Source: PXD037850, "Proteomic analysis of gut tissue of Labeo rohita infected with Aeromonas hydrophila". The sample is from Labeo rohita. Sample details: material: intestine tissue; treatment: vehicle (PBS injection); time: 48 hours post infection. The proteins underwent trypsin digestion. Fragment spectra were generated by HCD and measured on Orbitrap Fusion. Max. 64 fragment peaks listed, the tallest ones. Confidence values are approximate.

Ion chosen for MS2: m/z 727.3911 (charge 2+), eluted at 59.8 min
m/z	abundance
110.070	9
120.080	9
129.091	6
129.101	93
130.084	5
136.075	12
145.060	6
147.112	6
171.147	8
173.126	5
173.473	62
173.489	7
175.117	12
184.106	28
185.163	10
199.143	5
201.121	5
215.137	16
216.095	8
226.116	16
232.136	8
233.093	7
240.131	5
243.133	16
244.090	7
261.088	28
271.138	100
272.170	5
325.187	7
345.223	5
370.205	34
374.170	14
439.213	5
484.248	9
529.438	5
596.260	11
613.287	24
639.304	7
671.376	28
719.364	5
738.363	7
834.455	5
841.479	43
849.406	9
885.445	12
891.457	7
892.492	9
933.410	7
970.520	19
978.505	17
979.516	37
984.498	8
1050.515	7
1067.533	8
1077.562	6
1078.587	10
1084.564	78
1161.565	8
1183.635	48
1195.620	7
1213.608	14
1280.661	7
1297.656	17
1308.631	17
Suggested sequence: [Carbamidomethyl]-VNVNEIGPQTLGR, probability 70% / other, probability 30%
Neutral mass: 1452.768 Da
Fragment ions: 175.117 [y1] | 232.136 [y2] | 345.223 [y3] | 671.376 [y6] | 841.479 [y8] | 970.520 [y9] | 1084.564 [y10] | 1183.635 [y11] | 271.138 [b2] | 370.205 [b3] | 484.248 [b4] | 613.287 [b5] | 1067.533 [y10-NH3] | 1280.661 [y12-NH3] | 596.260 [b5-NH3] | 129.101 [a1] | 215.137 [internal TL] | 216.095 [internal NE-CO] | 226.116 [internal PQ] | 243.133 [internal EI] | 244.090 [internal NE]